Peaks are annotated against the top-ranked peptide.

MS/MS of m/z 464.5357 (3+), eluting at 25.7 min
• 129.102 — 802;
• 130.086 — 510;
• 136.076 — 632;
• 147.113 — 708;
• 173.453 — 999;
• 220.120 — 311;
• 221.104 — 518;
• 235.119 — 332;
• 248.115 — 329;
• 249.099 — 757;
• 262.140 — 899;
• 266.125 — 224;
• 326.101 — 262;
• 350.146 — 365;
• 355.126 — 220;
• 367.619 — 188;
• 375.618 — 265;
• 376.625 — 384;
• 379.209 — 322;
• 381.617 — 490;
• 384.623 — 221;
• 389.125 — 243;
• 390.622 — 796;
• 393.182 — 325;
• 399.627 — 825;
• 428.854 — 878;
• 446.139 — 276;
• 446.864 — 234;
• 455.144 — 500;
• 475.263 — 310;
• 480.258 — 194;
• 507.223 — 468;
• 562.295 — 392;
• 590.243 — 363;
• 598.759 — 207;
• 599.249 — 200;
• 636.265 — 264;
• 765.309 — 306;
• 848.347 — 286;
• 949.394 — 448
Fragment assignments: 129.102 = y1-H2O, 130.086 = y1-NH3, 147.113 = y1, 262.140 = y2, 379.209 = b3, 393.182 = y3, 480.258 = b4, 507.223 = y4, 636.265 = y5, 765.309 = y6, 848.347 = y7-CH4SO, 949.394 = y8-CH4SO
Ranking:
1. IQHTM[Oxidation]EENMDK | 0.99
PTMs: oxidation on M5; Molecular formula: C55H90N16O22S2; Calculated mass: 1390.5857 Da; Error: -0.3 ppm; Matched intensity: 32%; Cleavages seen: 8 of 10; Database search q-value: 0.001; Protein match: Pyruvate synthase (nifJ, D5RD18); Residues: 900-910; Protein's organism: Fusobacterium nucleatum; Precursor neutral mass: 1390.585 Da

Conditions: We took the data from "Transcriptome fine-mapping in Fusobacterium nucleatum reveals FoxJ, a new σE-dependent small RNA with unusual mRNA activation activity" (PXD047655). The origin of the sample is Fusobacterium nucleatum subsp. nucleatum ATCC 23726. The sample: strain: ATCC 23726; material: cells; genome: NZ_CP028109.1. Protease: trypsin. MS instrument: Orbitrap Fusion | fragmentation: HCD.